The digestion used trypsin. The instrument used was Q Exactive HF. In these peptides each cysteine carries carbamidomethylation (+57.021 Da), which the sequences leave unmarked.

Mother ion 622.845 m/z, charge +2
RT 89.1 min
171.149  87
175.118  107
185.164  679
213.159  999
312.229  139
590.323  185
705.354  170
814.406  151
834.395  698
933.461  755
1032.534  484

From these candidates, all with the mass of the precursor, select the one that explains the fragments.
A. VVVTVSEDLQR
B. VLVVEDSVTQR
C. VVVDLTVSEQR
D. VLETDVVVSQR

Candidate B. Ion types: b and y; matched: 1 for A, 8 for B, 1 for C and 3 for D.

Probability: 99%
Ion assignments: 175.118 = y1, 185.164 = a2, 213.159 = b2, 312.229 = b3, 590.323 = y5, 705.354 = y6, 834.395 = y7, 933.461 = y8, 1032.534 = y9